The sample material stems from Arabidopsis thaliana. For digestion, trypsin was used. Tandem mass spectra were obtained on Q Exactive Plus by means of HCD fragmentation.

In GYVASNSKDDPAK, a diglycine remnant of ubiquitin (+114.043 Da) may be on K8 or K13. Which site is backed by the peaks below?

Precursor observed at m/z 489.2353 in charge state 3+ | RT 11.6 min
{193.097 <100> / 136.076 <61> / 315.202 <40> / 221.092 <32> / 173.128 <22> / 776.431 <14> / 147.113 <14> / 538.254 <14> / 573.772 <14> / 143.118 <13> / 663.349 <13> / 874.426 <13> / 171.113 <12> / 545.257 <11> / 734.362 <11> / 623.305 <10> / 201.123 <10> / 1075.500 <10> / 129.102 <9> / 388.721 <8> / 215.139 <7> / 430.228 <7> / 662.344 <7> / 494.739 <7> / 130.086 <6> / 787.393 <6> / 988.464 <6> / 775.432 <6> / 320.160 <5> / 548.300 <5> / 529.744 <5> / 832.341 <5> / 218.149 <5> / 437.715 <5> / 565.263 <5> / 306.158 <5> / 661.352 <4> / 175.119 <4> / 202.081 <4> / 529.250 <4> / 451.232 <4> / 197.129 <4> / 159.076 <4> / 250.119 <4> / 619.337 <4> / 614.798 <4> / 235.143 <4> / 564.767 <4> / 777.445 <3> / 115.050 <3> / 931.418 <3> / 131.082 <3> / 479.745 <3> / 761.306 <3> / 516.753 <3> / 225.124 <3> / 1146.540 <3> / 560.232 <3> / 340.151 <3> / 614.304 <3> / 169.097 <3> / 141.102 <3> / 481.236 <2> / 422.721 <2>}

It is K8, and not K13, that fits y1 at 147.113, y3 at 315.202 and y5 at 545.257. GYVASNSK(gg)DDPAK, modified at K8.

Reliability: 0.99
Fragment assignments:
147.11 y1
218.15 y2
315.20 y3
430.23 y4
545.26 y5
787.39 y6
874.43 y7
437.72 y7^2
988.46 y8
494.74 y8^2
1075.50 y9
538.25 y9^2
1146.54 y10
573.77 y10^2
623.31 y11^2
221.09 b2
320.16 b3
129.10 y1-18
130.09 y1-17
201.12 y2-17
529.25 y9-18^2
529.74 y9-17^2
564.77 y10-18^2
565.26 y10-17^2
614.30 y11-18^2
614.80 y11-17^2
193.10 a2
131.08 int. AS-28
141.10 int. PA-28
143.12 int. VA-28
159.08 int. AS
169.10 int. PA
171.11 int. VA
202.08 int. SN
560.23 int. SK(gg)DD
136.08 imm. Y